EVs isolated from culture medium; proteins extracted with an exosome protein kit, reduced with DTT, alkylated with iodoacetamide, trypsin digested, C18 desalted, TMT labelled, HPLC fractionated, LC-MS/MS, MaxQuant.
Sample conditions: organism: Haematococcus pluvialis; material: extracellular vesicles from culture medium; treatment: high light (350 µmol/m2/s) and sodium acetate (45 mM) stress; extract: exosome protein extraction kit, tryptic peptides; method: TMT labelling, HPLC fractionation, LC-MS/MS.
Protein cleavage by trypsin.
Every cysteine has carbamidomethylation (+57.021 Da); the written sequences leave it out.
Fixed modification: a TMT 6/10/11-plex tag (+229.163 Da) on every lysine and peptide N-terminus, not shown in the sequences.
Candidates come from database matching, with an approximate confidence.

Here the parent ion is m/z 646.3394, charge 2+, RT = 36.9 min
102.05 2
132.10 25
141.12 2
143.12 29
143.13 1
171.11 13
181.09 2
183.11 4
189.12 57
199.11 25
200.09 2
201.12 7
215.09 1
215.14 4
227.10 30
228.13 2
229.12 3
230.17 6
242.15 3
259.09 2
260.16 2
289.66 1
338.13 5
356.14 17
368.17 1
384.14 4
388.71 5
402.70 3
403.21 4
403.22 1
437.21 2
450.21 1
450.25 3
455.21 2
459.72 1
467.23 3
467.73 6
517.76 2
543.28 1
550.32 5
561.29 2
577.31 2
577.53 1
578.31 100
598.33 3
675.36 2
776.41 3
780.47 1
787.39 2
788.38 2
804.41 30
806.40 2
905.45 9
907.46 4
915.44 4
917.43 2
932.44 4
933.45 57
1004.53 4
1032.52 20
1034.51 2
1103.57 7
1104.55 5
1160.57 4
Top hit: YGQPEEVAGL
Conf.: 0.99
Molecular formula: C55[13C]4H91N12[15N]O19; Calculated mass: 1290.6659 Da; Intensity explained: 78%; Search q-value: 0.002; Measured neutral mass: 1290.664 Da; Termini: one end was not made by the enzyme; Stretches of unproven order: Y1-G2
Peak assignments: 102.05: E immonium | 132.10: y1+ | 171.11: y2-H2O+ | 189.12: y2+ | 199.11: PE-CO internal | 227.10: PE internal | 228.13: VAG internal | 230.17: cleaved tag | 259.09: EE internal | 260.16: y3+ | 338.13: PEE-H2O internal | 356.14: PEE internal | 450.25: b2+ | 455.21: PEEV internal | 550.32: a3+ | 561.29: b3-NH3+ | 578.31: b3+ | 675.36: b4+ | 776.41: a5+ | 787.39: b5-NH3+ | 804.41: b5+ | 905.45: a6+ | 915.44: b6-H2O+ | 933.45: b6+ | 1032.52: b7+ | 1103.57: b8+ | 1160.57: b9+